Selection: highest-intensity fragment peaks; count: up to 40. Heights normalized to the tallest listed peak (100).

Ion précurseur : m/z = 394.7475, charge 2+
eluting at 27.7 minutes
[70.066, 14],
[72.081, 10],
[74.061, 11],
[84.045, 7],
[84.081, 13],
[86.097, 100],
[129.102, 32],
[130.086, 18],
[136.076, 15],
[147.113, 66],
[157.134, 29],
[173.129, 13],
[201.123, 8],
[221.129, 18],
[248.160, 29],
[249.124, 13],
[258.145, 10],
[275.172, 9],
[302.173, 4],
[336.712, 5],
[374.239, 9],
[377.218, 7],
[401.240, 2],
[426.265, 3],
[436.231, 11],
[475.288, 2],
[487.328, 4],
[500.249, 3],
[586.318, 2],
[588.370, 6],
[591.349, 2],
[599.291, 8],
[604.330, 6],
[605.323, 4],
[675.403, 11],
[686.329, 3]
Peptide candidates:
#1 LSTLVQK (firm, 99%)
PTMs: none | Molecular formula: C35H65N9O11 | Precursor mass error: +0.1 ppm | Bonds covered: 6 of 6 | Protein match: Transcriptional regulator ATRX (Atrx, Q61687) | Protein positions: 11-17 | Organism: Mus musculus | Neutral mass: 787.480 Da | Stretches of unproven order: none
Identified fragments: 72.08 = Imm-V; 74.06 = Imm-T; 84.05 = Imm-Q-NH3; 84.08 = Imm-K-NH3; 86.10 = Imm-L/I; 129.10 = y1-H2O; 130.09 = y1-NH3; 147.11 = y1; 173.13 = a2; 201.12 = b2; 258.15 = y2-NH3; 275.17 = y2; 302.17 = b3; 374.24 = y3; 401.24 = int. STLV; 487.33 = y4; 588.37 = y5; 675.40 = y6

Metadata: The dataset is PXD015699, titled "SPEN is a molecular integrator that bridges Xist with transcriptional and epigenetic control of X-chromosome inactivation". Sampled organism(s): Mus musculus. Nuclear extracts from 50 million cells, sonication and Benzonase digestion, overnight GFP-trap magnetic agarose immunoprecipitation, five washes. Sample conditions: material: nuclear extract; extract: GFP-trap immunoprecipitate. Peptides were generated by digestion with trypsin. Fragmentation was carried out by HCD, with Q Exactive HF-X as the instrument.